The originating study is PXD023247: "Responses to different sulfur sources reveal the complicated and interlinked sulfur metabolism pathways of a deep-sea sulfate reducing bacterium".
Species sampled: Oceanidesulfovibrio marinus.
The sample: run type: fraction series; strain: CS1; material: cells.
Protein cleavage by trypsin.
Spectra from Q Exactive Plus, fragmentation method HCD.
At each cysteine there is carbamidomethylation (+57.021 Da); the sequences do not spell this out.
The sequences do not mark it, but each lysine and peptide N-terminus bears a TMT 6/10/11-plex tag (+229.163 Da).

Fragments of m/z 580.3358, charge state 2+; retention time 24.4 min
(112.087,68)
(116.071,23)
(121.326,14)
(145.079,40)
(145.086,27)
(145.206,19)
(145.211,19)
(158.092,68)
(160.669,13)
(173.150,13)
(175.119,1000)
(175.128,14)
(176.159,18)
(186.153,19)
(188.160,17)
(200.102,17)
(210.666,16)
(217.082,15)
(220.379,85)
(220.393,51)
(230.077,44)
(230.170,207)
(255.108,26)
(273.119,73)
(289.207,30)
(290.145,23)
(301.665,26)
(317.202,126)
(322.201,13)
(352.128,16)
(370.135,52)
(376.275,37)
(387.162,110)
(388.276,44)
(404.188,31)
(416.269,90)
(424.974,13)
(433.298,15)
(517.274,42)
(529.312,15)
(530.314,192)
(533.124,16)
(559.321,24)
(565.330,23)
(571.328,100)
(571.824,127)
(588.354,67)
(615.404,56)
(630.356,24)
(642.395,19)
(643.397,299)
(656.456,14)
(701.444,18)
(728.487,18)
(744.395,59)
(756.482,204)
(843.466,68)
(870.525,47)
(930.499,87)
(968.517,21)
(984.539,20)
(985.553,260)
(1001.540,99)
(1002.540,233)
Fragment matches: 175.119 y1 +R, 290.145 y2 +D, 404.188 y3 +N, 517.274 y4 +I, 630.356 y5 +L, 744.395 y6 +N, 843.466 y7 +V, 317.202 b1 +S, 416.269 b2 +V, 530.314 b3 +N, 643.397 b4 +L, 756.482 b5 +I, 870.525 b6 +N, 985.553 b7 +D, 158.092 y1-NH3, 273.119 y2-NH3, 387.162 y3-NH3, 968.517 b7-NH3, 289.207 a1, 388.276 a2, 615.404 a4, 728.487 a5, 571.328 precursor-H2O++, 571.824 precursor-NH3++, 230.077 internal ND, 112.087 imm(R-NH3), 230.170 intact tag
Peptide: SVNLINDR 0.99
Chemical formula: C46[13C]4H87N14[15N]O16 | Calculated monoisotopic mass: 1158.6560 Da | Mass error: +0.9 ppm | Matched intensity: 73% | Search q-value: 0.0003 | Protein: RNA-binding protein (DQK91_13565, A0A6P1ZFQ6) | Measured neutral mass: 1158.657 Da | Residues the ladder does not order: none